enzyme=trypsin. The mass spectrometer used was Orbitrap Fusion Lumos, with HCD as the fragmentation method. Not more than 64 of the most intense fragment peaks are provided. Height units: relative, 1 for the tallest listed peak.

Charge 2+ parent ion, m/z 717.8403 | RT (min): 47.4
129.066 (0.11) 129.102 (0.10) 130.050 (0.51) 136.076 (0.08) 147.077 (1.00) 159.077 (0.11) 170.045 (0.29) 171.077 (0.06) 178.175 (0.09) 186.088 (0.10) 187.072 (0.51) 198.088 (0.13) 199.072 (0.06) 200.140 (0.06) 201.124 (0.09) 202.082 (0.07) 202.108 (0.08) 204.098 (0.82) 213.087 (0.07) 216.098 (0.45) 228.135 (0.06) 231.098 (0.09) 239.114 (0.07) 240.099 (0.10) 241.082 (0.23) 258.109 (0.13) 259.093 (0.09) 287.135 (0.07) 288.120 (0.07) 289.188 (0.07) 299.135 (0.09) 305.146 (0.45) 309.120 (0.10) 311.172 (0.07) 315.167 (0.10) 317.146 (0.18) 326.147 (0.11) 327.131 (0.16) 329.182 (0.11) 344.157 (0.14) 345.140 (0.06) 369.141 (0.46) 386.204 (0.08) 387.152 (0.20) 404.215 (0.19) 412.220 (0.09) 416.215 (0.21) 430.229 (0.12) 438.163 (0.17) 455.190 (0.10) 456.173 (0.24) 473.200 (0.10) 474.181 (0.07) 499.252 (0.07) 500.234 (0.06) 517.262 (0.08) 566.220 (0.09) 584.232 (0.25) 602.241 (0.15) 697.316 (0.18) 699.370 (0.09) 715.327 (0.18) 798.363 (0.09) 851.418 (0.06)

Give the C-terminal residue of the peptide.
Glutamine, written Q.

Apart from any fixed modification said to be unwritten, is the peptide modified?
No, none to report.

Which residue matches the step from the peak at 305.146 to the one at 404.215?
With a residue mass of 99.068, valine (V) matches the gap of 99.069.

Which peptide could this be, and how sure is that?
EEQSQITSQVTGQ, confident, 99%

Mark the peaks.
129.066: y1-H2O+, 130.050: y1-NH3+, 147.077: y1+, 159.077: int(TG), 186.088: y2-H2O+, 187.072: y2-NH3+, 198.088: int(QS-H2O), 200.140: int(QV-CO), 201.124: int(VT), 204.098: y2+, 216.098: int(QS), 228.135: int(QV), 231.098: a2+, 240.099: int(EQ-H2O), 241.082: b2-H2O+, 258.109: int(EQ), 259.093: b2+, 287.135: y3-H2O+, 288.120: y3-NH3+, 299.135: int(TSQ-H2O), 305.146: y3+, 311.172: int(SQI-H2O), 315.167: int(SQV), 317.146: int(TSQ), 326.147: int(QSQ-H2O), 327.131: int(EQS-H2O), 329.182: int(SQI), 344.157: int(QSQ), 345.140: int(EQS), 369.141: b3-H2O+, 386.204: y4-H2O+, 387.152: b3+, 404.215: y4+, 416.215: int(TSQV), 430.229: int(SQIT), 456.173: b4-H2O+, 473.200: int(EQSQ), 474.181: b4+, 584.232: b5-H2O+, 602.241: b5+, 697.316: b6-H2O+, 715.327: b6+, 798.363: b7-H2O+

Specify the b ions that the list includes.
b2, b3, b4, b5 and b6.

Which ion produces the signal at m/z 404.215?
m/z 404.215, ion y4+, the last 4 residues (VTGQ), charge 1+.

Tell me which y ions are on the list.
y1, y2, y3 and y4.

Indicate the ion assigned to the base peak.
The m/z 147.077 peak is y1+, meaning the last residue (Q), charge 1+.